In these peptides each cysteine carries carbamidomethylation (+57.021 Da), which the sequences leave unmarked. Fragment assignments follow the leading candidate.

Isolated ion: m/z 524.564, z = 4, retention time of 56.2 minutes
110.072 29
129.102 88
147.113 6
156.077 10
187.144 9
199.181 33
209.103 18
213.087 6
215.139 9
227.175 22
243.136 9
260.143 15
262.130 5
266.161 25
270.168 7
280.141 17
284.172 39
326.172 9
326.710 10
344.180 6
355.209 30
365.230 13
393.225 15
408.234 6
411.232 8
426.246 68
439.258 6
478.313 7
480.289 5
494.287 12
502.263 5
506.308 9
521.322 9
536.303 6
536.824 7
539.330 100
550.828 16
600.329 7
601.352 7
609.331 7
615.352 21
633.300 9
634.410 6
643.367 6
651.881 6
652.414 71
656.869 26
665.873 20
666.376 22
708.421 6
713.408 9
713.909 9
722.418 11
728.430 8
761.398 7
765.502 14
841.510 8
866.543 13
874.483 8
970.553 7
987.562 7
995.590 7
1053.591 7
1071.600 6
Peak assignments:
y1: 147.11
y2: 284.17
y3: 355.21
y4: 426.25
y5: 539.33
y5++: 270.17
y6: 652.41
y6++: 326.71
y7: 765.50
y8: 866.54
y9: 995.59
b2: 260.14
b7: 633.30
b8: 761.40
b9: 874.48
b10: 987.56
b10++: 494.29
b11++: 550.83
b12++: 615.35
b13++: 665.87
b14++: 722.42
y1-H2O: 129.10
y2-H2O: 266.16
y4-H2O: 408.23
b13-H2O++: 656.87
b14-H2O++: 713.41
b14-NH3++: 713.91
int(TL-CO): 187.14
int(IL-CO): 199.18
int(AH): 209.10
int(TL): 215.14
int(IL): 227.18
int(LE): 243.14
int(AAH): 280.14
int(LET-H2O): 326.17
int(LET): 344.18
int(LAAH): 393.23
imm H: 110.07
b13++ M+1: 666.38
Proposed peptide: MKGGSATKILLETLLLAAHK
Probability correct: 99%
Modified residues: none
Elemental formula: C94H167N25O26S
Matched intensity: 83%
Backbone bonds with an ion: 14 of 19
Protein: Glucokinase regulatory protein (GCKR, Q14397)
Measured neutral mass: 2094.227 Da
Order taken from the database: M1-K2, G3-T7

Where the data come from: Source organism: Homo sapiens. The digesting enzyme was trypsin. Fragment ions were generated by HCD.